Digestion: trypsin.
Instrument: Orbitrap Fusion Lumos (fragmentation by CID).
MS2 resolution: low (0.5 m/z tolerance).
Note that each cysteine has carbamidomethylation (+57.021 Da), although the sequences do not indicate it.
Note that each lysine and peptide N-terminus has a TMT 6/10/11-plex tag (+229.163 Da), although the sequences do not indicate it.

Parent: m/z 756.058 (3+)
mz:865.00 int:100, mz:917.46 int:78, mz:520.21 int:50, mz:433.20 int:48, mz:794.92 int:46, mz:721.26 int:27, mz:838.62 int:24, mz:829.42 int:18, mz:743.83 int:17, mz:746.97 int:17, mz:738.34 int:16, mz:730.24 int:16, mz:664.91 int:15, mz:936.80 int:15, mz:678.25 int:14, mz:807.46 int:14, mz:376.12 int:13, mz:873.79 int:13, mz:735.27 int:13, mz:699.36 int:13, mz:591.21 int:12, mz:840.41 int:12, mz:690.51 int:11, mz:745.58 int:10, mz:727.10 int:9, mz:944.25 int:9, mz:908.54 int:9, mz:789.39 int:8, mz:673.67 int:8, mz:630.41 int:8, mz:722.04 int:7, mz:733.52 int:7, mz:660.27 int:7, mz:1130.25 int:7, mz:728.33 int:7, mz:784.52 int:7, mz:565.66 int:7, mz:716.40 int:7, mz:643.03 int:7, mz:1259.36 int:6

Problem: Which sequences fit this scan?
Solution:
1. NAATEDLWESLESASGK	near certain

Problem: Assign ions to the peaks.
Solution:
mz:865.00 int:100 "b(14)-H2O²⁺", mz:917.46 int:78 "b(15)²⁺", mz:520.21 int:50 "y(3)", mz:433.20 int:48 "y(2)", mz:794.92 int:46 "b(12)²⁺", mz:721.26 int:27 "b(11)-H2O²⁺", mz:838.62 int:24 "b(13)²⁺", mz:829.42 int:18 "b(13)-H2O²⁺", mz:743.83 int:17 "?", mz:746.97 int:17 "?", mz:738.34 int:16 "?", mz:730.24 int:16 "b(11)²⁺", mz:664.91 int:15 "b(10)-H2O²⁺", mz:936.80 int:15 "b(16)-H2O²⁺", mz:678.25 int:14 "y(5)", mz:807.46 int:14 "y(6)", mz:376.12 int:13 "y(1)", mz:873.79 int:13 "b(14)²⁺", mz:735.27 int:13 "?", mz:699.36 int:13 "?", mz:591.21 int:12 "y(4)", mz:840.41 int:12 "y(13)²⁺", mz:690.51 int:11 "?", mz:745.58 int:10 "?", mz:727.10 int:9 "?", mz:944.25 int:9 "b(7)", mz:908.54 int:9 "b(15)-H2O²⁺", mz:789.39 int:8 "y(6)-H2O", mz:673.67 int:8 "b(10)²⁺", mz:630.41 int:8 "b(9)²⁺", mz:722.04 int:7 "?", mz:733.52 int:7 "?", mz:660.27 int:7 "y(5)-H2O", mz:1130.25 int:7 "?", mz:728.33 int:7 "?", mz:784.52 int:7 "?", mz:565.66 int:7 "b(8)²⁺", mz:716.40 int:7 "b(5)", mz:643.03 int:7 "?", mz:1259.36 int:6 "b(9)"

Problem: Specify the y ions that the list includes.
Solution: y1, y2, y3, y4, y5, y6 and y13.